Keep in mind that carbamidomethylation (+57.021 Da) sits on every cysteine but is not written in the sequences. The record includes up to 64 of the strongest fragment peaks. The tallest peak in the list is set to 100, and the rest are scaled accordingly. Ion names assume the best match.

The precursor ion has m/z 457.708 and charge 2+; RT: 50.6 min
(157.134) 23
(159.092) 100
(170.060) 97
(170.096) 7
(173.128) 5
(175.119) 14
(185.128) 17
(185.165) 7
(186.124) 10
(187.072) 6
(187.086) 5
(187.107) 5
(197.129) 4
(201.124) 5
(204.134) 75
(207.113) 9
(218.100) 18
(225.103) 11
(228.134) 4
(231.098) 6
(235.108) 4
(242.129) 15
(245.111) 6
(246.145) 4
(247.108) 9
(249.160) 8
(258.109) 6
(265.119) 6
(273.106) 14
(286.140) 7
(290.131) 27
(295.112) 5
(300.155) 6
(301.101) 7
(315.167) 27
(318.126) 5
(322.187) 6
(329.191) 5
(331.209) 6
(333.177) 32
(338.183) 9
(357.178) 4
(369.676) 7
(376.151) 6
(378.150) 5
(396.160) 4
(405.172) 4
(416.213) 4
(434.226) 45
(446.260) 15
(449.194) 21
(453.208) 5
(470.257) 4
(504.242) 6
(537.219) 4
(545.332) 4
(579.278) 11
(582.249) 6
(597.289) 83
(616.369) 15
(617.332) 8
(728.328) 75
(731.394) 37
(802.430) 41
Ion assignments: 159.092 imm. W, 597.289 y5, 204.134 y2, 728.328 y6, 434.226 y4, 333.177 y3, 315.167 y3-18, 290.131 a2, 449.194 precursor-17^2, 579.278 y5-18, 186.124 y2-18, 247.108 internal-YT-18, 187.072 internal-EG, 231.098 internal-TE, 265.119 internal-YT, 295.112 internal-MY, 318.126 b2, 187.107 y2-17, 378.150 internal-MYT-18, 416.213 y4-18, 396.160 internal-MYT
Assignment: WMYTEGK
Estimated confidence: very strong, 99%
PTMs: none; Formula: C42H59N9O12S; Explained intensity: 53%; Bond coverage: 5 of 6; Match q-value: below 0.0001; Protein: Ketol-acid reductoisomerase (NADP(+)) (ilvC, O67289); Protein positions: 139-145; Observed mass: 913.401 Da; Order taken from the database: G6-K7
Looks chimeric with: IADAVLEGK, 2+, precursor 458.26. Ions: 185.128 b2, 300.155 b3, 446.260 y4, 545.332 y5, 616.369 y6, 731.394 y7, 802.430 y8

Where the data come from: Source species: Aquifex aeolicus. Sample details: strain: VF5; material: cells; medium: SME mineral medium with thiosulfate under H2/CO2; time: late exponential phase; extract: total protein extract (5% SDS), S-Trap digestion. Digested with trypsin. MS instrument: Q Exactive | fragmentation: HCD.